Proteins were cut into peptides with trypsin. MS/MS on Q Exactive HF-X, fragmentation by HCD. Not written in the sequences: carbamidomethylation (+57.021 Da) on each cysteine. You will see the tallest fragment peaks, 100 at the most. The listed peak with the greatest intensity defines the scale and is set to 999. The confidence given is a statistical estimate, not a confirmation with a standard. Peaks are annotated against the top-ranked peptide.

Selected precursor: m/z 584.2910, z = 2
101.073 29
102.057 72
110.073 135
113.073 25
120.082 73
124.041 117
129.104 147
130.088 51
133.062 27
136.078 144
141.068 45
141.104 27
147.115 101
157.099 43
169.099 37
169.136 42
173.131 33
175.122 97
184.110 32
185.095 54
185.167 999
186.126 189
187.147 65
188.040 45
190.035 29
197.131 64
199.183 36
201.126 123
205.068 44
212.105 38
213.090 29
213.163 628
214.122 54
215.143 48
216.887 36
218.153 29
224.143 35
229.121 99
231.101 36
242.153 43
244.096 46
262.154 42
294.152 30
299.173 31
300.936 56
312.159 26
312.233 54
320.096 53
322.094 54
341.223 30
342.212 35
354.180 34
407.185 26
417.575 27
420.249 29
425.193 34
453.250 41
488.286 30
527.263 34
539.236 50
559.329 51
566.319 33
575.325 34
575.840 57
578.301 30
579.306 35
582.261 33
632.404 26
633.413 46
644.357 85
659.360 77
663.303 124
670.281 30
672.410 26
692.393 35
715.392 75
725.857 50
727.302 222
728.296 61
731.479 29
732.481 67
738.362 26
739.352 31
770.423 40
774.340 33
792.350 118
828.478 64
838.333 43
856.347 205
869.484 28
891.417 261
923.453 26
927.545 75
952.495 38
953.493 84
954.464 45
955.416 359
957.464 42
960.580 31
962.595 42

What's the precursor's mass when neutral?
Subtract 1.00728 from the m/z and multiply the result by 2: 1166.567 Da.

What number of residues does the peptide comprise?
The peptide has 10 residues.

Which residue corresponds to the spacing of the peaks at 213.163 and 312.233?
The gap is 99.070, which matches valine (V), residue mass 99.068.

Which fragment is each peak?
147.115: y(1), 294.152: y(2), 425.193: y(3), 539.236: y(4), 670.281: y(5), 727.302: y(6), 856.347: y(7), 955.416: y(8), 213.163: b(2), 312.233: b(3), 129.104: y(1)-H2O, 130.088: y(1)-NH3, 407.185: y(3)-H2O, 663.303: y(6)-CH4SO, 792.350: y(7)-CH4SO, 838.333: y(7)-H2O, 891.417: y(8)-CH4SO, 957.464: b(9)-CH4SO, 185.167: a(2), 102.057: imm E

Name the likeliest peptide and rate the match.
VIVEGMNMM(ox)K
Confidence in the match: probable, 90%
Alternatives: VIVEGMNM(ox)MK - outside chance, 10%
Localization is not certain.
Probably co-isolated: QLVLAGGVAANR [z=2] - 175.122: y(1), 242.153: b(2), 341.223: b(3), 644.357: y(7), 715.392: y(8), 828.478: y(9), 927.545: y(10)